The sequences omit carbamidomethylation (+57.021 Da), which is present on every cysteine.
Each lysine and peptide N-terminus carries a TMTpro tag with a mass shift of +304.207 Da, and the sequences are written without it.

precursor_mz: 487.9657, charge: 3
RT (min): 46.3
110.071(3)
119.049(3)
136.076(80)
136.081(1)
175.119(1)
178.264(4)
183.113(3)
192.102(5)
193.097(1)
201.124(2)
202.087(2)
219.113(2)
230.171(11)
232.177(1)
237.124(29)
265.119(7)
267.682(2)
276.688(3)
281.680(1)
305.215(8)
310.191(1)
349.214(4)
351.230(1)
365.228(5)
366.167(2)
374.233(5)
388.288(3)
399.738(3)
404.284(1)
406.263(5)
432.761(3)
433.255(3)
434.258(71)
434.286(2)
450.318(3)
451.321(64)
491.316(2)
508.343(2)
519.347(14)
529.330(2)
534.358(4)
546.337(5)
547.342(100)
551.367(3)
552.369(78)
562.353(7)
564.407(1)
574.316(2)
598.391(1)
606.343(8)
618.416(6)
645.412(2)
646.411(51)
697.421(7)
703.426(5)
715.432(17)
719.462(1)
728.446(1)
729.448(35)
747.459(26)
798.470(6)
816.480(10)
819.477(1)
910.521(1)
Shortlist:
1. EIVTYTK, 0.99
Formula: C55[13C]14H114N10[15N]4O19 | Theoretical neutral mass: 1460.8736 Da | Precursor mass error: +1.2 ppm | Bond coverage: 6 of 6 | Protein: Cytoplasmic dynein 1 intermediate chain 2 (Dync1i2, O88487) | Location: 126-132 | Taxon: Mus musculus | Neutral mass: 1460.875 Da
Fragment annotation:
136.08 Y immonium
183.11 int VT-H2O
201.12 int VT
237.12 int TY-CO
265.12 int TY
267.68 y2-H2O++
276.69 y2++
305.22 cleaved tag
349.21 y3-H2O++
366.17 int TYT
399.74 y4-H2O++
406.26 a1+
434.26 b1+
451.32 y1+
519.35 a2+
529.33 b2-H2O+
534.36 y2-H2O+
547.34 b2+
552.37 y2+
618.42 a3+
646.41 b3+
697.42 y3-H2O+
715.43 y3+
719.46 a4+
729.45 b4-H2O+
747.46 b4+
798.47 y4-H2O+
816.48 y4+
910.52 b5+

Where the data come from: This one is from Mus musculus. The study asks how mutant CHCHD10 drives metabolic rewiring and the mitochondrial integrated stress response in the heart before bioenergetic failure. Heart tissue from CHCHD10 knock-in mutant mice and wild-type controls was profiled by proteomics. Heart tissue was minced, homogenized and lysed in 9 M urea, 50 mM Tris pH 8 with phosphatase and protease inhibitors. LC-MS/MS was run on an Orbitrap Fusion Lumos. Sample conditions: material: heart. Digestion protease: trypsin. MS/MS on Orbitrap Fusion Lumos, fragmentation by HCD.